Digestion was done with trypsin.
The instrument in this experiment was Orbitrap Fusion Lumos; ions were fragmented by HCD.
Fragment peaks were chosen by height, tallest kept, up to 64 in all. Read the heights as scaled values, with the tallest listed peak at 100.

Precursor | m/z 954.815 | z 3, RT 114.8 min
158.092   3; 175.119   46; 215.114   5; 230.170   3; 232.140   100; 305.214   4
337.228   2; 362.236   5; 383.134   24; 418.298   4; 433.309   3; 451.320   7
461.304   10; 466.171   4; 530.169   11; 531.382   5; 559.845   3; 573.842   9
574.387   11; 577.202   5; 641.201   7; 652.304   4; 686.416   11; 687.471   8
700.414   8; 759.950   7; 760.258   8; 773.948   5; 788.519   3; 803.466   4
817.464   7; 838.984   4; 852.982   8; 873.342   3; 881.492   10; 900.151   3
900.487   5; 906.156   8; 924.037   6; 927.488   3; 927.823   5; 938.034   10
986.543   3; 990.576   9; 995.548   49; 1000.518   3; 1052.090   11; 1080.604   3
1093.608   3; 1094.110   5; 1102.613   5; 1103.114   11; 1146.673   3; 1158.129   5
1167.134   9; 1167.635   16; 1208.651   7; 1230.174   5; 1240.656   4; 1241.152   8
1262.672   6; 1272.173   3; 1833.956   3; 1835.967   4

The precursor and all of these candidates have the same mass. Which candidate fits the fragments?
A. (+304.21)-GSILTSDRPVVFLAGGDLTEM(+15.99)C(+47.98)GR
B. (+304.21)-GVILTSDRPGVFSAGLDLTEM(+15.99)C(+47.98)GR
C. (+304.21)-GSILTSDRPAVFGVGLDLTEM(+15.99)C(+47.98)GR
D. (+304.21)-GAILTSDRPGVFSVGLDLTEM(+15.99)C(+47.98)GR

B, i.e. (+304.21)-GVILTSDRPGVFSAGLDLTEM(+15.99)C(+47.98)GR.

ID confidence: 90%
Peak labels: 158.092 is y1-NH3; 175.119 is y1; 215.114 is y2-NH3; 232.140 is y2; 305.214 is cleaved tag; 362.236 is b1; 383.134 is y3; 433.309 is a2; 461.304 is b2; 466.171 is y4-CH4SO; 530.169 is y4; 573.842 is b8^2; 574.387 is b3; 641.201 is y5-H2O; 687.471 is b4; 700.414 is b11^2; 760.258 is y6; 773.948 is b12^2; 788.519 is b5; 817.464 is b13^2; 852.982 is b14^2; 873.342 is y7; 881.492 is b15^2; 938.034 is b16^2; 986.543 is b17-H2O^2; 990.576 is b7; 995.548 is b17^2; 1052.090 is b18^2; 1093.608 is b19-H2O^2; 1094.110 is b19-NH3^2; 1102.613 is b19^2; 1103.114 is b19^2 isotope; 1146.673 is b8; 1158.129 is b20-H2O^2; 1167.134 is b20^2; 1167.635 is b20^2 isotope; 1240.656 is b21^2; 1241.152 is b21^2 isotope